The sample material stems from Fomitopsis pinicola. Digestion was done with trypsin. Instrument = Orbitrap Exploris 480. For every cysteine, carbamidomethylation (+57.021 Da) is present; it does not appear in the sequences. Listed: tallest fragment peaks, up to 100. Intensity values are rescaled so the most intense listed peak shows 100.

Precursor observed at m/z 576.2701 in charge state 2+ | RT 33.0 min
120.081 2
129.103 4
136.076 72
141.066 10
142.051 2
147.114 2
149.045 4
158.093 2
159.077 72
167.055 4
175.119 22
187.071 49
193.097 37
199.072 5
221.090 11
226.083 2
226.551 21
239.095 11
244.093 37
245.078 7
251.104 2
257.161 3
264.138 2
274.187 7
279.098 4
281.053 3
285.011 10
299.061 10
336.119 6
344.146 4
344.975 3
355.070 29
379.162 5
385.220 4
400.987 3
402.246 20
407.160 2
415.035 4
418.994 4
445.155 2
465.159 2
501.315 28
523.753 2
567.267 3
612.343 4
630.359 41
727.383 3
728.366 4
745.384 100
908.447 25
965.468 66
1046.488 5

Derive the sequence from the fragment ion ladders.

A precursor at m/z 576.2701 with charge 2+ means a neutral mass of 1150.526 Da.

y series (read from the C-terminus; start 19.018, water plus a proton):
y1 175.119: +156.101 = R
y2 274.187: +99.068 = V
y3 402.246: +128.059 = Q
y4 501.315: +99.069 = V
y5 630.359: +129.044 = E
y6 745.384: +115.025 = D
y7 908.447: +163.063 = Y
y8 965.468: +57.021 = G
From the final y ion to the whole peptide (MH+): 186.06 = a gap (could be W, or A + D, or E + G, in either order)

b ladder from the N-terminus, baseline proton = 1.007:
b? 187.071: +186.064 = a gap (could be W, or A + D, or E + G, in either order)
b? 244.093: +57.022 = G
b? 407.160: +163.067 = Y

Partial sequence: <gap 186.064>GYDEVQVR.

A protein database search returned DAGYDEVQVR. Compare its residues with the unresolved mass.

DA accounts for the 186.064 gap (calc. 186.064).
Peptide mass: 1150.525 Da (calculated).

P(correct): 99%
Identified fragments:
ion	m/z
y6	745.384
a2	159.077
imm Y	136.076
y8	965.468
b2	187.071
y5	630.359
b3	244.093
int(GY-CO)	193.097
y4	501.315
y7	908.447
y1	175.119
y3	402.246
int(GY)	221.090
y2	274.187
int(DE)	245.078
int(GYD)	336.119
a4	379.162
int(DEV)	344.146
int(YD)	279.098
y3-NH3	385.220
y5-H2O	612.343
p-H2O++	567.267
y2-NH3	257.161
int(YD-CO)	251.104
int(GYDE)	465.159
b3-H2O	226.083
b4	407.160
y1-NH3	158.093